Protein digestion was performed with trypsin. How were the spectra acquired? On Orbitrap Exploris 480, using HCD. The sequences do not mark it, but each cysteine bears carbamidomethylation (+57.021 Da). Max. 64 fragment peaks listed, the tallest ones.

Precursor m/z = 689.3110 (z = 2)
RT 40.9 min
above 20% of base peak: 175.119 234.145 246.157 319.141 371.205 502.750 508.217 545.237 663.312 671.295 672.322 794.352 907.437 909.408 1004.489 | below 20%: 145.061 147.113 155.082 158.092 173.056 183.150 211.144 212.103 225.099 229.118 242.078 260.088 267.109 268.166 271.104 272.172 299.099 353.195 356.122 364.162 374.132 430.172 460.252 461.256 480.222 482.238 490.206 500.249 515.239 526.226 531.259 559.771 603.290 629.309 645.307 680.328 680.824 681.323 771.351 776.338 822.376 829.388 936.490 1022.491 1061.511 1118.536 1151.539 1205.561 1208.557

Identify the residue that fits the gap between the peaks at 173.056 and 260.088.
The gap comes to 87.032. The residue that fits is serine (S), residue mass 87.032.

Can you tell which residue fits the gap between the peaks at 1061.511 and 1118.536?
Peak-to-peak difference 57.025; matches glycine (G), residue mass 57.021.

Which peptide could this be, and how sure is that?
GDSGGPLMYEHSK [0.99]

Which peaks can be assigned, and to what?
147.11 -> y1 +K; 234.15 -> y2 +S; 371.21 -> y3 +H; 500.25 -> y4 +E; 663.31 -> y5 +Y; 794.35 -> y6 +M; 907.44 -> y7 +L; 1004.49 -> y8 +P; 502.75 -> y8(2+); 1061.51 -> y9 +G; 531.26 -> y9(2+); 1118.54 -> y10 +G; 559.77 -> y10(2+); 1205.56 -> y11 +S; 603.29 -> y11(2+); 173.06 -> b2 +GD; 260.09 -> b3 +S; 374.13 -> b5 +GG; 353.20 -> y3-H2O; 482.24 -> y4-H2O; 645.31 -> y5-H2O; 776.34 -> y6-H2O; 242.08 -> b3-H2O; 299.10 -> b4-H2O; 356.12 -> b5-H2O; 145.06 -> a2; 155.08 -> GP internal; 183.15 -> PL-CO internal; 211.14 -> PL internal; 212.10 -> GGP internal; 225.10 -> HS internal; 267.11 -> EH internal; 268.17 -> GPL internal; 430.17 -> YEH internal; 771.35 -> PLMYEH internal

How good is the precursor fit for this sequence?
A theoretical m/z of 689.3088 puts the error at +3.2 ppm.

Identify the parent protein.
Phenoloxidase-activating enzyme (PPAE, Q9XXV0), residues 389 to 401; it is shared, with other genes numbering 1.

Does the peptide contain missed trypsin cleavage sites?
Missed sites: 0.

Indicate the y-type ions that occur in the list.
y1, y2, y3, y4, y5, y6, y7, y8, y9, y10 and y11.